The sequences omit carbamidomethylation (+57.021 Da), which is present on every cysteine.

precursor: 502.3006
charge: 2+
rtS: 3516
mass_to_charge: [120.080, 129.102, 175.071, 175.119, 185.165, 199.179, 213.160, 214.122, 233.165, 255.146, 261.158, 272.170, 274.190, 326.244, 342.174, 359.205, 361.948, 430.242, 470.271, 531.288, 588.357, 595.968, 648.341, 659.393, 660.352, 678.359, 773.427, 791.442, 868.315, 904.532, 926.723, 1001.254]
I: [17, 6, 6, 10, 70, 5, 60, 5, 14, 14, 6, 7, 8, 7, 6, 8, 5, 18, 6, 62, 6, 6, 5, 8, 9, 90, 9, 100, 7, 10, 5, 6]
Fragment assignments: 175.119: y1, 272.170: y2, 359.205: y3, 430.242: y4, 531.288: y5, 678.359: y6, 791.442: y7, 904.532: y8, 213.160: b2, 326.244: b3, 255.146: y2-17, 342.174: y3-17, 660.352: y6-18, 773.427: y7-18, 185.165: a2, 233.165: int(LF-28), 261.158: int(LF), 120.080: imm. F
Call: VLLFTASPR
Confidence: very high, 99%
Close rivals: n/a
Modifications: none; Molecular formula: C47H78N12O12; Calculated monoisotopic mass: 1002.5862 Da; Precursor error: +0.4 ppm; Explained intensity: 86%; Measured neutral mass: 1002.587 Da

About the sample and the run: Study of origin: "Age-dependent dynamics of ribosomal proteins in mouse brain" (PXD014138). Species of origin: Mus musculus. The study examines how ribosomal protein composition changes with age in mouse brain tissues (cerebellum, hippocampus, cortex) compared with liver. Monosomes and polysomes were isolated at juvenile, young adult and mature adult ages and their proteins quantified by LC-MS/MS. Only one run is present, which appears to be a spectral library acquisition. Conditions of this sample: strain: CD-1 IGS. The proteins underwent trypsin digestion. Recorded on Orbitrap Fusion.